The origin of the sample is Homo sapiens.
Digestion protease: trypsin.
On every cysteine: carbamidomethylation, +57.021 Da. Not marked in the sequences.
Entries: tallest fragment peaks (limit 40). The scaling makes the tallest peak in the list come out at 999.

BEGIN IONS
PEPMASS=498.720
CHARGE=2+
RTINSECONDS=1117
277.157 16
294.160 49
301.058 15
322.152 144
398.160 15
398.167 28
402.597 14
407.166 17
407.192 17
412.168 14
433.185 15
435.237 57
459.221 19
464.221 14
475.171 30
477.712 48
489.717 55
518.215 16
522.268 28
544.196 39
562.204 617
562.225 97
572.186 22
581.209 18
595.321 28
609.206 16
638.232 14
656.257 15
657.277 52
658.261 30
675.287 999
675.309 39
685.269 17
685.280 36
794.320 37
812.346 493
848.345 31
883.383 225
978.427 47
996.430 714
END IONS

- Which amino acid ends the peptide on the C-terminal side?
  R (arginine).

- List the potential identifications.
  [+42.0106]-AAHLSY[+79.9663]GR - high

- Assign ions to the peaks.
  - a(3), 294.160
- internal Y[+79.9663]G, 301.058
- b(3), 322.152
- y(6)-NH3 2+, 398.160
- y(7)-H2O 2+, 433.185
- b(4), 435.237
- y(3), 475.171
- precursor-H2O 2+, 489.717
- b(5), 522.268
- y(4)-H2O, 544.196
- y(4), 562.204
- internal HLSY[+79.9663], 581.209
- y(5)-H2O, 657.277
- y(5)-NH3, 658.261
- y(5), 675.287
- y(6), 812.346
- y(7), 883.383
- precursor, 996.430

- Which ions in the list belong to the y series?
  y3, y4, y5, y6 and y7.